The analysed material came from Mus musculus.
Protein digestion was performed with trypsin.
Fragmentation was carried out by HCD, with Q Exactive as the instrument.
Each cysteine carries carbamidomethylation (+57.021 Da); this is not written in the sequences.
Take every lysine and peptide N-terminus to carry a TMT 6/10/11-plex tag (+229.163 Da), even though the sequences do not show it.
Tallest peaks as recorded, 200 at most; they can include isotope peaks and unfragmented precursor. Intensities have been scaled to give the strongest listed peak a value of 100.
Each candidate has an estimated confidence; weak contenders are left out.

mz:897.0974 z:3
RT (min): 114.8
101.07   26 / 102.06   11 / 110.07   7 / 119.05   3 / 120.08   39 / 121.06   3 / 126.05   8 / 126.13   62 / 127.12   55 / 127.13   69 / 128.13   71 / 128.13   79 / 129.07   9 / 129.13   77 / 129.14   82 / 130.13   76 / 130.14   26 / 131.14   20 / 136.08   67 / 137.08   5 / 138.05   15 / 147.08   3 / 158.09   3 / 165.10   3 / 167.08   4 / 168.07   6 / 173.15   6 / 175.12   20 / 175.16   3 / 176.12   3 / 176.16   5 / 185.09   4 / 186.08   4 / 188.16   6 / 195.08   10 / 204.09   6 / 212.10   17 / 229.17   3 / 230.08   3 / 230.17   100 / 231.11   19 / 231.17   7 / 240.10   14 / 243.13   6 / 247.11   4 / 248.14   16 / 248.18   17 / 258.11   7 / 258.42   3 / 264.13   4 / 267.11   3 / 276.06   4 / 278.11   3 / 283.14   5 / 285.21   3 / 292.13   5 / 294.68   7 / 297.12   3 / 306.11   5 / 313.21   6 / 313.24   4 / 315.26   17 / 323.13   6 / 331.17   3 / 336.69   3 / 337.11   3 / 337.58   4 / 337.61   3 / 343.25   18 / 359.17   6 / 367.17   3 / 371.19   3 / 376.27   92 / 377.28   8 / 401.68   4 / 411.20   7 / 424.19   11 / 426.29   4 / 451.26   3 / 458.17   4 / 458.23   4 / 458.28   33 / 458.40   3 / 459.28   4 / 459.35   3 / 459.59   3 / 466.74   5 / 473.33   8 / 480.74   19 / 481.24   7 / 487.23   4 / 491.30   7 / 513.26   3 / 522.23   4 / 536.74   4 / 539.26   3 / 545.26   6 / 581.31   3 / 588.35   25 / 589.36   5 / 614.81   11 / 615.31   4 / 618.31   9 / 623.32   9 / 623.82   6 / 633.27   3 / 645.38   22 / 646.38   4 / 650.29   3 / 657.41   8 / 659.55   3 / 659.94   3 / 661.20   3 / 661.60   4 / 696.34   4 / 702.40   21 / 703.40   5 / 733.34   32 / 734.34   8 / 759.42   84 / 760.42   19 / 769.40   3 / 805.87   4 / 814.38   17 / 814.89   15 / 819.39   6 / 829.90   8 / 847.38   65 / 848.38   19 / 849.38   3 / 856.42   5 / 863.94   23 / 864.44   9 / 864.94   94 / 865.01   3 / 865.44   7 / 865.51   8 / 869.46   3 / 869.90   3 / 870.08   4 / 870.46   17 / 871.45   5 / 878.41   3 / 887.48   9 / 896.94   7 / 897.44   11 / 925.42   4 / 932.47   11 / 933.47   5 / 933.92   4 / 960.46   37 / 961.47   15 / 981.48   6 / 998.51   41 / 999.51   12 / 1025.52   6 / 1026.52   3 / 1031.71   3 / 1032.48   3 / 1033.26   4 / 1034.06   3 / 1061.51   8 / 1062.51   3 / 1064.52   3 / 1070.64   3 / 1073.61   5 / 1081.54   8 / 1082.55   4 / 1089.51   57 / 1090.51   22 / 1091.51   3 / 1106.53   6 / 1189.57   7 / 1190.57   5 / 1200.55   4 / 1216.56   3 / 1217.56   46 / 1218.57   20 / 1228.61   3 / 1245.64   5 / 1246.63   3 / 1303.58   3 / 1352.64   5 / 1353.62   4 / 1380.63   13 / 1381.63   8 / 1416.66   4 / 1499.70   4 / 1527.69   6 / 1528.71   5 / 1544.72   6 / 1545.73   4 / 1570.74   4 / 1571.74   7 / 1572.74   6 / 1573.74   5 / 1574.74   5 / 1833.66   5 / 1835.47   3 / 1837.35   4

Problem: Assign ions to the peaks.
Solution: 101.07: Q immonium; 102.06: E immonium; 120.08: F immonium; 126.13: reporter; 127.12: reporter; 127.13: reporter; 128.13: reporter; 128.13: reporter; 129.13: reporter; 129.14: reporter; 130.13: reporter; 130.14: reporter; 131.14: reporter; 136.08: Y immonium; 137.08: Y immonium 13C; 212.10: int. GGP; 230.08: int. DN; 230.17: intact tag; 231.17: intact tag 13C; 240.10: int. EQ-H2O; 243.13: int. LE; 258.11: int. EQ; 264.13: int. QY-CO; 276.06: int. DC; 292.13: int. QY; 294.68: y3++; 315.26: a1; 343.25: b1; 371.19: int. LEQ; 376.27: y1; 377.28: y1 13C; 458.28: b2; 459.28: b2 13C; 491.30: y2; 588.35: y3; 589.36: y3 13C; 618.31: b3; 645.38: y4; 646.38: y4 13C; 702.40: y5; 703.40: y5 13C; 733.34: b4; 734.34: b4 13C; 759.42: y6; 760.42: y6 13C; 819.39: a5; 847.38: b5; 848.38: b5 13C; 849.38: b5 13C2; 869.46: y7-H2O; 870.46: y7-NH3; 887.48: y7; 932.47: a6; 933.47: a6 13C; 960.46: b6; 961.47: b6 13C; 998.51: y8-NH3; 999.51: y8-NH3 13C; 1061.51: a7; 1062.51: a7 13C; 1089.51: b7; 1090.51: b7 13C; 1091.51: b7 13C2; 1189.57: a8; 1190.57: a8 13C; 1200.55: b8-NH3; 1217.56: b8; 1218.57: b8 13C; 1245.64: y10-CH4SO; 1246.63: y10-CH4SO 13C; 1380.63: b9; 1381.63: b9 13C; 1499.70: a10; 1527.69: b10; 1528.71: b10 13C

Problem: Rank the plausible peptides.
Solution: IDCDNLEQYFM(ox)QQGGGPDK (confidence 90%)

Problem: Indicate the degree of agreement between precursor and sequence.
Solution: The calculated m/z is 897.0928, so the error is +5.1 ppm.

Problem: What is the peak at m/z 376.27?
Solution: The signal at m/z 376.27 is annotated y1: the last residue (K), charge 1+.

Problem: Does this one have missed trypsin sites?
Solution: Zero missed sites.